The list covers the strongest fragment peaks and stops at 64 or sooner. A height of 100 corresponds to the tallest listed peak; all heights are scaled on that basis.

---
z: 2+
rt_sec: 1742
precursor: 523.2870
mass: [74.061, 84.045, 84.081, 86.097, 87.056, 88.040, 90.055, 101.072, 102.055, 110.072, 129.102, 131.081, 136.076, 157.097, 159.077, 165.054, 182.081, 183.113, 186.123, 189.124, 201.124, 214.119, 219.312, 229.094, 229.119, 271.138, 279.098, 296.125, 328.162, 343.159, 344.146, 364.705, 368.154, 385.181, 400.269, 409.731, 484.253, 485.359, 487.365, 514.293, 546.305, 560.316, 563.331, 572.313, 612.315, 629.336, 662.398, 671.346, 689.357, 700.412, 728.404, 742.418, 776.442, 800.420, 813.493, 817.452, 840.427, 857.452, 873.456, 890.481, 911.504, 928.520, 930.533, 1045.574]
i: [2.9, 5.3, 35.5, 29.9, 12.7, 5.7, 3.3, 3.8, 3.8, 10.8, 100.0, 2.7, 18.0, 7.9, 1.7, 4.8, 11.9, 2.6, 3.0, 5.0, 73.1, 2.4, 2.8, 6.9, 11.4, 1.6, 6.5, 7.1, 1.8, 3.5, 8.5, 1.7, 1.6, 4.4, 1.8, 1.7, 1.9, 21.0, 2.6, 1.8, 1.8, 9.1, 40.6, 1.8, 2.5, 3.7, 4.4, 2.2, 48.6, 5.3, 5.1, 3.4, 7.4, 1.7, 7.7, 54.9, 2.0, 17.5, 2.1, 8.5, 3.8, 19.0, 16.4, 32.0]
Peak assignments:
90.055,y1 +A
189.124,y2 +V
560.316,y5 +RTN
689.357,y6 +E
817.452,y7 +K
930.533,y8 +L
229.119,b2 +DL
857.452,b7
671.346,y6-18
800.420,y7-17
840.427,b7-17
88.040,a1
201.124,a2
74.061,Imm-T
84.045,Imm-E-18
84.081,Imm-K-17
86.097,Imm-L/I
87.056,Imm-N
102.055,Imm-E
ID: DLKERTNVA, confident, 99%
PTMs: none
Molecular formula: C43H76N14O16
Monoisotopic mass: 1044.5564 Da
Share of listed intensity explained: 46%
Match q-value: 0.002
Organism: Homo sapiens
Order taken from the database: R5-N7

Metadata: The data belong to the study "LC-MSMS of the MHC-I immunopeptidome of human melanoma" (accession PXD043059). Sample: Homo sapiens. Experimental condition: extract: MHC class I immunoprecipitated peptides. Take into account that no protease digestion was applied to these peptides. Note that the instrument was orbitrap.